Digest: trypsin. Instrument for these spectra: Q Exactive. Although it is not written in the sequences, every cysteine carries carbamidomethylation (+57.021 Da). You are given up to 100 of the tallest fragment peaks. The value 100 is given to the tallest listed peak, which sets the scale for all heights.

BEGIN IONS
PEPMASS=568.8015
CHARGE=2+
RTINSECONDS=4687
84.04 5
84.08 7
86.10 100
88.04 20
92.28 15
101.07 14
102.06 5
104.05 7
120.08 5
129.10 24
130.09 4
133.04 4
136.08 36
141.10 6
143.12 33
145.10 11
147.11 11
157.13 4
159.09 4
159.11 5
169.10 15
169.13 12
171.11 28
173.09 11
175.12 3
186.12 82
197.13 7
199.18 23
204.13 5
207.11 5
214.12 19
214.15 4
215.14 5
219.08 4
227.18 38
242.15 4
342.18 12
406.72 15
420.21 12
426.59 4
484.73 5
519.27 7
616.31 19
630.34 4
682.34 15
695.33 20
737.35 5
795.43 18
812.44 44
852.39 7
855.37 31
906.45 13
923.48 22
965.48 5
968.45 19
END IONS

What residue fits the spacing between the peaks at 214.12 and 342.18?
The match is glutamine (Q): gap 128.06, residue mass 128.06.

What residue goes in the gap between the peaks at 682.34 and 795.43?
Spacing 113.09 -> leucine or isoleucine (L/I), residue mass 113.08.

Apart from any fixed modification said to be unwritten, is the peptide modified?
None to report.

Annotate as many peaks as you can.
147.11: y1
420.21: y4
519.27: y5
682.34: y6
795.43: y7
923.48: y8
214.12: b2
342.18: b3
129.10: y1-H2O
130.09: y1-NH3
906.45: y8-NH3
186.12: a2
214.15: internal-QI-CO
242.15: internal-QI
84.04: immonium E-H2O
84.08: immonium K-NH3
86.10: immonium L/I
101.07: immonium Q
102.06: immonium E
136.08: immonium Y

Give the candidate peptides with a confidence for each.
NVQIYVGSEK
Posterior probability: 99%

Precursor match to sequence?
The m/z calculates to 568.8009, so the error is +1.0 ppm.

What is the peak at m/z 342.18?
The peak at m/z 342.18 is assigned to b3, which represents the first 3 residues (NVQ), charge 1+.

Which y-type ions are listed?
y1, y4, y5, y6, y7 and y8.

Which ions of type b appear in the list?
b2 and b3.